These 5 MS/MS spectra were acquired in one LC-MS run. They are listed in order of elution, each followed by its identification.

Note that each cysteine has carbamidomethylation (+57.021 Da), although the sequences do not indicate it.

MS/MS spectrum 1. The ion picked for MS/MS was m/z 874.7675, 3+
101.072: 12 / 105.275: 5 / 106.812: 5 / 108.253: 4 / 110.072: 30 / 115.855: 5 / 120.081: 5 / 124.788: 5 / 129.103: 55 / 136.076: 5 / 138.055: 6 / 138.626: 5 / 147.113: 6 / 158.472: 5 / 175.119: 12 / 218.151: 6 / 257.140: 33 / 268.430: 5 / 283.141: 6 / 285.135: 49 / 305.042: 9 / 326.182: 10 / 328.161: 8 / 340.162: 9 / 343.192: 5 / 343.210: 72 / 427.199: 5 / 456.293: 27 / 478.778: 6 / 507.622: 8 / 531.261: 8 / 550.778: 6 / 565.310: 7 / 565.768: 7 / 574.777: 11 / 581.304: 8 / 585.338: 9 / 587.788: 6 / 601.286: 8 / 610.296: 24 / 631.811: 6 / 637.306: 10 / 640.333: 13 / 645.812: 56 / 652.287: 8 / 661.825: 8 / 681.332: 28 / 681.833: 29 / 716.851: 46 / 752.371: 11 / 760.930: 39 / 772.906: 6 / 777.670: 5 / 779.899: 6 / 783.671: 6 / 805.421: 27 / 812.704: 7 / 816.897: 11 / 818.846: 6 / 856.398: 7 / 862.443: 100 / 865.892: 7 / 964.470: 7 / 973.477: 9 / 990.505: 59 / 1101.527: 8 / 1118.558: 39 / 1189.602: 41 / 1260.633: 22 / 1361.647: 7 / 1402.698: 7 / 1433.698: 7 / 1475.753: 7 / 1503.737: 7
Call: PGQGIQQQHSSAAAAAQQGGYEIPAR selected as M+1
Est. probability: 0.90
Other possibilities: none close
Chemical formula: C110H173N37O38; Calculated mass: 2620.2742 Da; Observed mass: 2621.281 Da (M+1 peak)
Assigned peaks: 175.12 is y1; 343.21 is y3; 456.29 is y4; 585.34 is y5; 805.42 is y7; 862.44 is y8; 990.51 is y9; 1118.56 is y10; 1189.60 is y11; 1260.63 is y12; 1402.70 is y14; 283.14 is b3; 340.16 is b4; 581.30 is b6; 531.26 is b10++; 574.78 is b11++; 610.30 is b12++; 645.81 is b13++; 1361.65 is b14; 681.33 is b14++; 716.85 is b15++; 1503.74 is b16; 752.37 is b16++; 326.18 is y3-NH3; 973.48 is y9-NH3; 1101.53 is y10-NH3; 550.78 is y10-H2O++; 565.77 is b11-H2O++; 601.29 is b12-H2O++; 637.31 is b13-NH3++; 328.16 is internal-AQQ; 101.07 is Imm-Q; 110.07 is Imm-H; 136.08 is Imm-Y; 681.83 is b14++ 13C

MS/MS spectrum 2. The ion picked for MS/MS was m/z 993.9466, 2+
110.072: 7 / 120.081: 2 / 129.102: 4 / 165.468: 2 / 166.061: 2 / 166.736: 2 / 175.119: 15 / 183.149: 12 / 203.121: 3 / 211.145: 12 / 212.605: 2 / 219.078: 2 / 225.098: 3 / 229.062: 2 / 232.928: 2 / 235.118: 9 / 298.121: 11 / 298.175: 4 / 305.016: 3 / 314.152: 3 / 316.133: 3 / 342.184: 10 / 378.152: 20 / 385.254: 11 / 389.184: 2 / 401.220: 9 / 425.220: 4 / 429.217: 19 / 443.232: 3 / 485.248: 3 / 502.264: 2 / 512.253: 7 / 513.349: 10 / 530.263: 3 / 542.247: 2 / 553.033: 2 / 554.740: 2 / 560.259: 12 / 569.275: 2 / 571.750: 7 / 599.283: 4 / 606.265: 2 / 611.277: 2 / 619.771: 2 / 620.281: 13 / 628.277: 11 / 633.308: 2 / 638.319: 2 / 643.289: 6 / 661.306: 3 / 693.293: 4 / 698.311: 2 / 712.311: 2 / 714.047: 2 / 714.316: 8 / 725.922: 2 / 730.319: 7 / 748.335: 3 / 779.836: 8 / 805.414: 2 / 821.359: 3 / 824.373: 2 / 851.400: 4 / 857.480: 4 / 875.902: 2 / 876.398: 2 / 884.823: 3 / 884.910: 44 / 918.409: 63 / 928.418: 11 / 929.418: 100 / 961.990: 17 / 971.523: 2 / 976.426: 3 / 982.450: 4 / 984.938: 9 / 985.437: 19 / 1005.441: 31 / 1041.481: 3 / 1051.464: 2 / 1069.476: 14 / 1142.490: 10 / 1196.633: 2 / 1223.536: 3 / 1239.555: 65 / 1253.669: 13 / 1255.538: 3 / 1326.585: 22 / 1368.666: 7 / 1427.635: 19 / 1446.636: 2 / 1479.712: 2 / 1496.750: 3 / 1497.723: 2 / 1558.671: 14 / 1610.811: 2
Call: MSPIMTSPHSPGASGNMER
Est. probability: 0.99
Other possibilities: none close
Chemical formula: C80H131N25O28S3; Calculated mass: 1985.8758 Da; Observed mass: 1985.879 Da
Assigned peaks: 175.12 is y1; 606.27 is y5; 693.29 is y6; 821.36 is y8; 918.41 is y9; 1005.44 is y10; 1142.49 is y11; 571.75 is y11++; 1239.56 is y12; 620.28 is y12++; 1326.59 is y13; 1427.64 is y14; 714.32 is y14++; 1558.67 is y15; 779.84 is y15++; 884.91 is y17++; 928.42 is y18++; 219.08 is b2; 316.13 is b3; 429.22 is b4; 560.26 is b5; 661.31 is b6; 748.34 is b7; 982.45 is b9; 1069.48 is b10; 611.28 is y12-H2O++; 875.90 is y17-H2O++; 876.40 is y17-NH3++; 298.12 is b3-H2O; 542.25 is b5-H2O; 643.29 is b6-H2O; 730.32 is b7-H2O; 1051.46 is b10-H2O; 401.22 is a4; 633.31 is a6; 1041.48 is a10; 984.94 is precursor-H2O++; 985.44 is precursor-NH3++; 183.15 is internal-PI-CO; 211.15 is internal-PI; 225.10 is internal-HS; 235.12 is internal-PH; 298.18 is internal-SPI; 342.18 is internal-PIM; 443.23 is internal-PIMT; 530.26 is internal-PIMTS; 110.07 is Imm-H

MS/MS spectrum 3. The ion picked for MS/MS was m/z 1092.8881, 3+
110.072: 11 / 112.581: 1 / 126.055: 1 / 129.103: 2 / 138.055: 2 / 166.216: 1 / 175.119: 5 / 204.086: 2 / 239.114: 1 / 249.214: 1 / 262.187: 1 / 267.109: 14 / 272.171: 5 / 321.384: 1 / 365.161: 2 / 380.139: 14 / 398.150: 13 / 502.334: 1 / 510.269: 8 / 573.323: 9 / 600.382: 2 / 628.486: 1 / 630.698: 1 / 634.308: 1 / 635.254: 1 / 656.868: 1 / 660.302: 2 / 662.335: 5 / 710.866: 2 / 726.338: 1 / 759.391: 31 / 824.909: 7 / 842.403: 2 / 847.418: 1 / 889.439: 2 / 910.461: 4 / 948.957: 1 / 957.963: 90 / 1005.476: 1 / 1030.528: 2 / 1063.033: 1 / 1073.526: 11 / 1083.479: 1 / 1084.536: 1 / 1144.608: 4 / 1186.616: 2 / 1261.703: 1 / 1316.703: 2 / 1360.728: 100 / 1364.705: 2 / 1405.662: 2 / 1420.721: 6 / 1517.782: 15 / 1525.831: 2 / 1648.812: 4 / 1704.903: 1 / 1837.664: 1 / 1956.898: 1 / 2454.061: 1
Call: EIVEMYKGKKRHEMPPHIYAITDTAYR
Est. probability: 0.90
Other possibilities: none close
Chemical formula: C147H230N40O41S2; Calculated mass: 3275.6584 Da; Observed mass: 3275.642 Da
Assigned peaks: 175.12 is y1; 510.27 is y4; 726.34 is y6; 910.46 is y8; 1073.53 is y9; 1186.62 is y10; 662.34 is y11++; 1420.72 is y12; 710.87 is y12++; 1517.78 is y13; 759.39 is y13++; 1648.81 is y14; 824.91 is y14++; 889.44 is y15++; 957.96 is y16++; 948.96 is y16-H2O++; 239.11 is internal-HE-CO; 267.11 is internal-HE; 380.14 is internal-HEM-H2O; 398.15 is internal-HEM; 110.07 is Imm-H

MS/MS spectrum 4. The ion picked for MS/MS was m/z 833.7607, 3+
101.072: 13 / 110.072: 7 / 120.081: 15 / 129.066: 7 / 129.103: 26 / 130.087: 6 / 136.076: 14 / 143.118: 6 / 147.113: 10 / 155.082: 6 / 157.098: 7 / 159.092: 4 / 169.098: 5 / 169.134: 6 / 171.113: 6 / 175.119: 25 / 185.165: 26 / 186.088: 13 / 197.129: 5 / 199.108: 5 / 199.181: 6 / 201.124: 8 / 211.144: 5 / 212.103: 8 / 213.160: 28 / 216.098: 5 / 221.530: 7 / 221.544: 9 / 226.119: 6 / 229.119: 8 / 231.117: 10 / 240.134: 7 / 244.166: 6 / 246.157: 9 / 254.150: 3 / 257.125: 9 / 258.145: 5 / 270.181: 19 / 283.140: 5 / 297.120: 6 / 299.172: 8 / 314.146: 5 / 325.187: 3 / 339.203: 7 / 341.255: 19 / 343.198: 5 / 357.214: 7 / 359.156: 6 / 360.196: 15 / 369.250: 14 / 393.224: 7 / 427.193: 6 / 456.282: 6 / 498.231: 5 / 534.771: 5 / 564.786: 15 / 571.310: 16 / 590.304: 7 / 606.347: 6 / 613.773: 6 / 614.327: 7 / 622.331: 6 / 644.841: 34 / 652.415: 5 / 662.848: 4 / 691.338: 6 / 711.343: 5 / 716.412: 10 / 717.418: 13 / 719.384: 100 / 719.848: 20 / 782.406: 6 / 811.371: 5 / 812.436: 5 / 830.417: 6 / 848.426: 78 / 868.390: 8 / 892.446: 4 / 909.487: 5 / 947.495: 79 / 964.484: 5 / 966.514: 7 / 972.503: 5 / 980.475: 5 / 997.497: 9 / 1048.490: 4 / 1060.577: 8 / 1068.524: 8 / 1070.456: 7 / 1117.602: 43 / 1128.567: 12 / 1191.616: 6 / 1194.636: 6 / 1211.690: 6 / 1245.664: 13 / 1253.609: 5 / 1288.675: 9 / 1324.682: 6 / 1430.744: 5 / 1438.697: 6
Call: LVGVSDPNSQAGQQGLVEPTQFAR selected as M+1
Est. probability: 0.90
Other possibilities: none close
Chemical formula: C107H172N32O37; Calculated mass: 2497.2561 Da; Observed mass: 2498.260 Da (M+1 peak)
Assigned peaks: 175.12 is y1; 246.16 is y2; 393.22 is y3; 622.33 is y5; 719.38 is y6; 360.20 is y6++; 848.43 is y7; 947.50 is y8; 1060.58 is y9; 1117.60 is y10; 1245.66 is y11; 1430.74 is y13; 964.48 is y18++; 213.16 is b2; 270.18 is b3; 369.25 is b4; 456.28 is b5; 571.31 is b6; 782.41 is b8; 997.50 is b10; 1068.52 is b11; 1253.61 is b13; 1438.70 is b15; 830.42 is y7-H2O; 614.33 is y11-H2O++; 980.48 is b10-NH3; 185.17 is a2; 341.26 is a4; 129.07 is internal-AG; 129.10 is internal-VG-CO; 143.12 is internal-GL-CO; 157.10 is internal-VG; 171.11 is internal-GL; 186.09 is internal-GQ; 199.11 is internal-PT; 201.12 is internal-VE-CO; 212.10 is internal-PN; 216.10 is internal-SQ; 229.12 is internal-VE; 257.13 is internal-QQ; 299.17 is internal-QGL; 314.15 is internal-GQQ; 343.20 is internal-VGVS; 359.16 is internal-GVSD; 427.19 is internal-PNSQ; 498.23 is internal-PNSQA; 101.07 is Imm-Q; 120.08 is Imm-F

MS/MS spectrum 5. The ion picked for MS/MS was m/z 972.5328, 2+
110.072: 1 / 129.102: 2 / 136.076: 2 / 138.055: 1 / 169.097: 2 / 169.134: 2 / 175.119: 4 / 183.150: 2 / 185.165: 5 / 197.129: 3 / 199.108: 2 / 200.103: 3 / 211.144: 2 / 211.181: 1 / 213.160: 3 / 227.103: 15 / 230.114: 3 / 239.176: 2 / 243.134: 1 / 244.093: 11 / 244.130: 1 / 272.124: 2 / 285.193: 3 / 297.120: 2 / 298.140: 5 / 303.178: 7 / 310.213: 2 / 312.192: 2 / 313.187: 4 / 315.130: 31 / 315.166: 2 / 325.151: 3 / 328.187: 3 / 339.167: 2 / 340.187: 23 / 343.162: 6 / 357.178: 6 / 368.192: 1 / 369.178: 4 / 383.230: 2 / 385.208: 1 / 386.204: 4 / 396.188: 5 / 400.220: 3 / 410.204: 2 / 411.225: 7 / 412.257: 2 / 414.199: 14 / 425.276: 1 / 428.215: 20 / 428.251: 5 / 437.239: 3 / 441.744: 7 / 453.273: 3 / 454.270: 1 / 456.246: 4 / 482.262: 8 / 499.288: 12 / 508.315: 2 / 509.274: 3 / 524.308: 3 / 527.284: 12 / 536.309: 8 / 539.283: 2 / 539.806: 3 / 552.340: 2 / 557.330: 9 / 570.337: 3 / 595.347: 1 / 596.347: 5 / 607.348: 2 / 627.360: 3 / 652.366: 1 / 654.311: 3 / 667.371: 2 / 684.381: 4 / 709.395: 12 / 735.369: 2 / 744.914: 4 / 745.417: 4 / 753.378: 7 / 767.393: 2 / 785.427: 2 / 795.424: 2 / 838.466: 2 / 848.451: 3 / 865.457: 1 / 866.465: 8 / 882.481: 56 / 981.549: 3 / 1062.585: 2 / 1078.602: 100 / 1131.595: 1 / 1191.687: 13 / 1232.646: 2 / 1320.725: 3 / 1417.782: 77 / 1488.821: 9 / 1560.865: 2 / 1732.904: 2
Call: IVN[Deamidated]GAAPELPVPTGGPAVGAR
Est. probability: 0.99
Other possibilities: none close
Chemical formula: C86H142N24O27; Calculated mass: 1943.0476 Da; Observed mass: 1943.051 Da
Assigned peaks: 175.12 is y1; 303.18 is y3; 570.34 is y6; 627.36 is y7; 684.38 is y8; 785.43 is y9; 882.48 is y10; 441.74 is y10++; 981.55 is y11; 1078.60 is y12; 539.81 is y12++; 1191.69 is y13; 596.35 is y13++; 1320.73 is y14; 1417.78 is y15; 709.40 is y15++; 1488.82 is y16; 744.91 is y16++; 213.16 is b2; 328.19 is b3; 385.21 is b4; 456.25 is b5; 527.28 is b6; 753.38 is b8; 866.47 is b9; 1062.59 is b11; 865.46 is y10-NH3; 509.27 is b6-H2O; 735.37 is b8-H2O; 848.45 is b9-H2O; 185.17 is a2; 428.25 is a5; 499.29 is a6; 838.47 is a9; 169.10 is internal-AP; 169.13 is internal-PV-CO; 183.15 is internal-LP-CO; 197.13 is internal-PV; 199.11 is internal-PT; 200.10 is internal-GAA; 211.14 is internal-LP; 227.10 is internal-PE; 243.13 is internal-EL; 244.09 is internal-N[Deamidated]GA; 272.12 is internal-VN[Deamidated]G; 298.14 is internal-APE; 310.21 is internal-LPV; 315.13 is internal-N[Deamidated]GAA; 340.19 is internal-PEL; 343.16 is internal-VN[Deamidated]GA; 369.18 is internal-AAPE; 410.20 is internal-PTGGP; 411.23 is internal-APEL; 437.24 is internal-PELP; 536.31 is internal-PELPV; 745.42 is y16++ 13C

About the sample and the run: Organism(s): Homo sapiens. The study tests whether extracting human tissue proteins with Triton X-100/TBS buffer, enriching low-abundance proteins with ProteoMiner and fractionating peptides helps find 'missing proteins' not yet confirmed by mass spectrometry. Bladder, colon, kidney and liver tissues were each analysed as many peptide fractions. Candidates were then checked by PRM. Experimental condition: material: kidney tissue; method: LC-MS/MS, Q Exactive HF. Tandem mass spectra were obtained by HCD.